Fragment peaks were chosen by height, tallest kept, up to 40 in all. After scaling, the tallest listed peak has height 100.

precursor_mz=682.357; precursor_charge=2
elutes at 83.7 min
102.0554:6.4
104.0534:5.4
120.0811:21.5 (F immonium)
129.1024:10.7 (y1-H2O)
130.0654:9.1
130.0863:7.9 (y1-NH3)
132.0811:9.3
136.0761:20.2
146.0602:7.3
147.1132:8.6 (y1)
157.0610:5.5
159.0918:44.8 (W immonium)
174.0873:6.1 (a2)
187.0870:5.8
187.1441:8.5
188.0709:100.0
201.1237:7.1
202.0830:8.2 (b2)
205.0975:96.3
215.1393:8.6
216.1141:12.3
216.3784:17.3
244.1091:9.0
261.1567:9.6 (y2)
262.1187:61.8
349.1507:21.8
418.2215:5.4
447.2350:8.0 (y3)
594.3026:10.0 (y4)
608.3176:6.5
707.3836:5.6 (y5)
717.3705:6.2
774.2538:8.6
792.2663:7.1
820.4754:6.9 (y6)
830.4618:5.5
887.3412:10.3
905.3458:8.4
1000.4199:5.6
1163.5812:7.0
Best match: NSNDILIFWNK (0.99)
Modifications: none
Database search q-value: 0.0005
Protein match: C-reactive protein (Crp, P14847)
Position in protein: 78-88
Organism: Mus musculus

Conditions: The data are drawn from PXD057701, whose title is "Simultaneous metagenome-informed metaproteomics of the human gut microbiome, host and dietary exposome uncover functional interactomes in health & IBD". Species in the dataset: Homo sapiens and Mus musculus. The peptides result from digestion with trypsin. The peptide ions were fragmented by HCD.